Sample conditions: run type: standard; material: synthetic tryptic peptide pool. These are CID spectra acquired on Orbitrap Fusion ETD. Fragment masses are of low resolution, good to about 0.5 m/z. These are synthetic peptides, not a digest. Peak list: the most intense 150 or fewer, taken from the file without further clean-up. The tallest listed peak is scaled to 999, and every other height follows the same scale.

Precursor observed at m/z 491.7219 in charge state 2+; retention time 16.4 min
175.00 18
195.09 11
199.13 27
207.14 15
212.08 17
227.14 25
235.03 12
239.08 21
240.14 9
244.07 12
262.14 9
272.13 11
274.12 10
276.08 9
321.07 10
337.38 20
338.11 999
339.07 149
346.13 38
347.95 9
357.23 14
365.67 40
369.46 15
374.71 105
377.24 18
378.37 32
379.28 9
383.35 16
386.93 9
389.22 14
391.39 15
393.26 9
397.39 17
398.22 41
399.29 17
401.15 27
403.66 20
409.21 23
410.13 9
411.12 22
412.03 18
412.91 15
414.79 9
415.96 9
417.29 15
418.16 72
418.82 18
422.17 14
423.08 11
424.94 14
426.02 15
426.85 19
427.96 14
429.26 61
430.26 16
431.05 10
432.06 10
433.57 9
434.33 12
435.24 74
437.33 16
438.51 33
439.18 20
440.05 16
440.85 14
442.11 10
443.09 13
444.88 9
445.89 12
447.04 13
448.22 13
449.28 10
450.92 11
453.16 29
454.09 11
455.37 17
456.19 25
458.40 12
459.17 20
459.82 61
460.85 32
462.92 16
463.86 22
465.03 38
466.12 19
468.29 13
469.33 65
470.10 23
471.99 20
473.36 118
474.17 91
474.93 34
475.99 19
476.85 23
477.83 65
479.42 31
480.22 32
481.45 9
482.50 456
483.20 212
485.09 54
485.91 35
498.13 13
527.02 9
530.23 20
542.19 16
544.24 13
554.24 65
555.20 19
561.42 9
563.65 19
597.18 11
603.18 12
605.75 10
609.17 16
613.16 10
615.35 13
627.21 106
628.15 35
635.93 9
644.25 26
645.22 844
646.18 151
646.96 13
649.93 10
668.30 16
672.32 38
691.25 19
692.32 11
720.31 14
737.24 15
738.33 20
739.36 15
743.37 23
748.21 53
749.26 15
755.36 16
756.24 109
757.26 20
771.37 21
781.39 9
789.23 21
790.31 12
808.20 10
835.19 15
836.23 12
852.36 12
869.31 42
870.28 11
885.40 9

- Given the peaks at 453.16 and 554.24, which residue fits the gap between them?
  The gap comes to 101.08. The residue that fits is threonine (T), residue mass 101.05.

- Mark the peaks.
    338.11 y2+ +YR
  453.16 y3+ +D
  554.24 y4+ +T
  346.13 y5++ +H
  748.21 y6+ +G
  374.71 y6++
  418.16 y7++ +S
  429.26 b4+
  530.23 b5+ +T
  645.22 b6+ +D
  435.24 y3-H2O+
  411.12 b4-H2O+
  627.21 b6-H2O+
  401.15 a4+
  482.50 precursor-H2O++
  430.26 b4+ iso1
  454.09 y3+ iso1
  555.20 y4+ iso1
  628.15 b6-H2O+ iso1
  646.18 b6+ iso1
  749.26 y6+ iso1

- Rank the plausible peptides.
  FSGHTDYR (confidence 99%)

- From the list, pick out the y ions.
  y2, y3, y4, y5, y6 and y7.